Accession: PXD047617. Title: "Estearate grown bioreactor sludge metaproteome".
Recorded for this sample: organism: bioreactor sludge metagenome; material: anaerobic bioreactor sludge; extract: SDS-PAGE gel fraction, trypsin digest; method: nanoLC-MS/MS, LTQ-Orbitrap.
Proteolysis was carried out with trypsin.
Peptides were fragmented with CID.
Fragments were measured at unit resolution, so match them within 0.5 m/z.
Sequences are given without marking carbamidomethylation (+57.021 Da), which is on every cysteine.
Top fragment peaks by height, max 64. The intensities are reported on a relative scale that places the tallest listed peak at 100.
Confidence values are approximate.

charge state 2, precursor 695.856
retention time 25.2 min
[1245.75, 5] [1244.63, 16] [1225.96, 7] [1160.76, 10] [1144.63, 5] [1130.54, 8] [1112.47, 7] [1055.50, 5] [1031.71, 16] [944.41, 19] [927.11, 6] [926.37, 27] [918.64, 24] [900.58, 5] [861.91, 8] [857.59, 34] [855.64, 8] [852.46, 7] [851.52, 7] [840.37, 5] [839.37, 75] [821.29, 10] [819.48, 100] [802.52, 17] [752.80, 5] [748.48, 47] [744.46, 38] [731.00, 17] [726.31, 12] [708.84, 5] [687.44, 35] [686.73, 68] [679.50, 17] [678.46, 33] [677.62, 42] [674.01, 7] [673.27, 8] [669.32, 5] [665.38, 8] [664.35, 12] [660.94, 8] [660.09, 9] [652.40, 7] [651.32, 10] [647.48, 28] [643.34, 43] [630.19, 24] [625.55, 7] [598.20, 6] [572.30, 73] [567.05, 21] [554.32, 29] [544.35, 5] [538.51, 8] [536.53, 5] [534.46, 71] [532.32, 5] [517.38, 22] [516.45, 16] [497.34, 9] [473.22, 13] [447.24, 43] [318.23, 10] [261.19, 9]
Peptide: TEELVATISEGNK
Confidence: near certain
Chemical formula: C58H99N15O24 | Calculated monoisotopic mass: 1389.6987 Da | Share of listed intensity explained: 63% | Bonds covered: 11 of 12 | Residues the ladder does not order: T1-E2
Annotation: 261.19 [y2]; 318.23 [y3]; 447.24 [y4]; 473.22 [b4]; 516.45 [y10 2+ or y5-H2O]; 517.38 [y5-NH3]; 534.46 [y5]; 544.35 [a5]; 554.32 [b5-H2O]; 572.30 [b5]; 625.55 [b6-H2O]; 643.34 [b6]; 647.48 [y6]; 686.73 [prec-H2O 2+]; 726.31 [b7-H2O]; 744.46 [b7]; 748.48 [y7]; 802.52 [y8-NH3]; 819.48 [y8]; 857.59 [b8]; 900.58 [y9-H2O]; 918.64 [y9]; 944.41 [b9]; 1031.71 [y10]; 1055.50 [b10-H2O]; 1112.47 [b11-H2O]; 1130.54 [b11]; 1160.76 [y11]; 1244.63 [b12]; 1245.75 [b12 13C]